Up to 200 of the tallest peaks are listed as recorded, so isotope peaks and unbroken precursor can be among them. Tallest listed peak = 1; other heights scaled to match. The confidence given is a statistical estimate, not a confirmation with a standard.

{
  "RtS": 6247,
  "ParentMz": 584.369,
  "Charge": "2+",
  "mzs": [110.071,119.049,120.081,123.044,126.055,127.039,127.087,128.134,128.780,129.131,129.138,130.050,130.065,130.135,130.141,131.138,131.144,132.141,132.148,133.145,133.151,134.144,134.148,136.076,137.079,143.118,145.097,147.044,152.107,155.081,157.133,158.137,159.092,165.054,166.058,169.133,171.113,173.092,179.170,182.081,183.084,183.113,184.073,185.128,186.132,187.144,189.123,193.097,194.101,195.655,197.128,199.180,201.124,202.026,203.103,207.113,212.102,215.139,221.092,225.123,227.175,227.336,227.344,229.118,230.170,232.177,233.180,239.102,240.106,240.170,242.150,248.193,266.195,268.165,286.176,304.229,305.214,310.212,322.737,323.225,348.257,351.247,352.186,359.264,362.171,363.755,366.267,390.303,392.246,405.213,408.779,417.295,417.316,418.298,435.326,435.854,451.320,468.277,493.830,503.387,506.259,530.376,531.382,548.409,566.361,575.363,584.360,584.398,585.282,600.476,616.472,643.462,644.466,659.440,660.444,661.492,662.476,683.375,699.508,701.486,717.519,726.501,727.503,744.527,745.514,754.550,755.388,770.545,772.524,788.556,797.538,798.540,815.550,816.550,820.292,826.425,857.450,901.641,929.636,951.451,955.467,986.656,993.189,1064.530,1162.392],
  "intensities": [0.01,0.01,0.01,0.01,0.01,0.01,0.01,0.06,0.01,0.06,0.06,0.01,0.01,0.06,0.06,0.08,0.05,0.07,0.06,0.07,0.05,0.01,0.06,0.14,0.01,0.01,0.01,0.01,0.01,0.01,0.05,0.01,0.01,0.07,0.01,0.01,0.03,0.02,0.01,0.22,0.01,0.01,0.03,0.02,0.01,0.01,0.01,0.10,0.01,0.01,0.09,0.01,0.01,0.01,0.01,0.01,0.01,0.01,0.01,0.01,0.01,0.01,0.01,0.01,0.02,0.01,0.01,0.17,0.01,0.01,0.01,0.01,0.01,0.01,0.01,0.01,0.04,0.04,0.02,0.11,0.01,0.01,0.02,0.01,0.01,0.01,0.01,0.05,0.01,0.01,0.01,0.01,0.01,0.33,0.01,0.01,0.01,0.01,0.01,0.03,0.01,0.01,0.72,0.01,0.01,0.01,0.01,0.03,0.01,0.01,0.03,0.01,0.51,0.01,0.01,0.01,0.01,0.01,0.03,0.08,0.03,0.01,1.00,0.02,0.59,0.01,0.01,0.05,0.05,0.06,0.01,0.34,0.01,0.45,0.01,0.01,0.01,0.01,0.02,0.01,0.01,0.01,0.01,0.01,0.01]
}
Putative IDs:
1) (tmtpro)-LLLTAIGY, 0.99
PTMs: a TMTpro tag on the N-terminus | Chemical formula: C50[13C]7H95N9[15N]2O14 | Explained intensity: 86% | Bond coverage: 7 of 7 | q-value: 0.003 | Taxon: Rattus norvegicus | Order not fixed by the main ion series: none
Annotated peaks: 128.134 -> reporter ion | 129.131 -> reporter ion | 129.138 -> reporter ion | 130.135 -> reporter ion | 130.141 -> reporter ion | 131.138 -> reporter ion | 131.144 -> reporter ion | 132.141 -> reporter ion | 132.148 -> reporter ion | 133.145 -> reporter ion | 133.151 -> reporter ion | 134.144 -> reporter ion | 134.148 -> reporter ion | 136.076 -> imm. Y | 137.079 -> imm. Y iso1 | 143.118 -> int IG-CO | 145.097 -> int TA-CO | 155.081 -> int TA-H2O | 157.133 -> int AI-CO | 158.137 -> int AI-CO iso1 | 171.113 -> int IG | 173.092 -> int TA | 182.081 -> y1+ | 183.084 -> y1+ iso1 | 185.128 -> int AI | 186.132 -> int AI iso1 | 187.144 -> int LT-CO | 197.128 -> int LT-H2O | 199.180 -> int LL-CO | 215.139 -> int LT | 221.092 -> y2-H2O+ | 227.175 -> int LL | 239.102 -> y2+ | 240.106 -> y2+ iso1 | 242.150 -> int AIG | 268.165 -> int LTA-H2O | 286.176 -> int LTA | 305.214 -> cleaved tag | 352.186 -> y3+ | 390.303 -> a1+ | 405.213 -> y4-H2O+ | 418.298 -> b1+ | 503.387 -> a2+ | 506.259 -> y5-H2O+ | 531.382 -> b2+ | 575.363 -> precursor-H2O++ | 616.472 -> a3+ | 644.466 -> b3+ | 717.519 -> a4+ | 727.503 -> b4-H2O+ | 745.514 -> b4+ | 788.556 -> a5+ | 798.540 -> b5-H2O+ | 816.550 -> b5+ | 901.641 -> a6+ | 929.636 -> b6+ | 986.656 -> b7+

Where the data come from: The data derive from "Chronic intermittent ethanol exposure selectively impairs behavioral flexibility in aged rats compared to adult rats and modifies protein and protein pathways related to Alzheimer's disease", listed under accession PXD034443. Species: Rattus norvegicus. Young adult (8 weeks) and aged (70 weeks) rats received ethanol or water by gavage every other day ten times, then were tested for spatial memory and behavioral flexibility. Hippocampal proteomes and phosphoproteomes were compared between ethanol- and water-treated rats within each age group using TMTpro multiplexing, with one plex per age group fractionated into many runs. Sample details: material: hippocampus; time: aged (70 weeks old at start); tmt mix: ethanol gavage and water gavage rats; fraction: 24. The digestion used trypsin. Instrument = Q Exactive HF.